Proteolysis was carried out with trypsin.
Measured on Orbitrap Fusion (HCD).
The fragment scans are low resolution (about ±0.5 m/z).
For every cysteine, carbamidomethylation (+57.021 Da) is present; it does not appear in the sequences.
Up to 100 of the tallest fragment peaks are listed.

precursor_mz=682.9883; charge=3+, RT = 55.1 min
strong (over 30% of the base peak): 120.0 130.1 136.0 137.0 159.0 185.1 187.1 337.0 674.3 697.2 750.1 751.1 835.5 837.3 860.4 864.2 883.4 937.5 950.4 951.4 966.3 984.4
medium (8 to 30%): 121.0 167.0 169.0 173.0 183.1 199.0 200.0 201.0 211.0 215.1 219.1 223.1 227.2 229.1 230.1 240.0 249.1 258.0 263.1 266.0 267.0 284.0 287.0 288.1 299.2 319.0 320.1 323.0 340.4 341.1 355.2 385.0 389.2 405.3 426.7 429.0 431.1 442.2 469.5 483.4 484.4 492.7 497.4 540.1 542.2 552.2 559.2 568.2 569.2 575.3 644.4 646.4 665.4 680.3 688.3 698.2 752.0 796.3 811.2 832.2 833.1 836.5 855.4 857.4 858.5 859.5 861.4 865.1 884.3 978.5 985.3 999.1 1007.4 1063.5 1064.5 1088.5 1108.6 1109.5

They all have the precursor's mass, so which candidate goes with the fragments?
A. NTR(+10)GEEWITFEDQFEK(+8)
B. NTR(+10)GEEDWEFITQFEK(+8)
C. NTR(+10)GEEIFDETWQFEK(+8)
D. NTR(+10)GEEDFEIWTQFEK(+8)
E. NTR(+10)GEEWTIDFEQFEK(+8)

Answer: E
Count the b and y ions that match: 10 for A, 6 for B, 7 for C, 7 for D and 15 for E.

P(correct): 99%
Assignments: imm F at 120.0 | imm W at 159.0 | b2-NH3 at 199.0 | y2 at 284.0 | y3 at 431.1 | b7^2 at 442.2 | b8^2 at 492.7 | y4-NH3 at 542.2 | y4 at 559.2 | b5 at 568.2 | b11^2 or b6-NH3 at 680.3 | y5 at 688.3 | b6 at 697.2 | b6 isotope at 698.2 | y6 at 835.5 | y6 isotope at 836.5 | b7 at 883.4 | b7 isotope at 884.3 | y7 at 950.4 | b8 at 984.4 | b8 isotope at 985.3 | y8 at 1063.5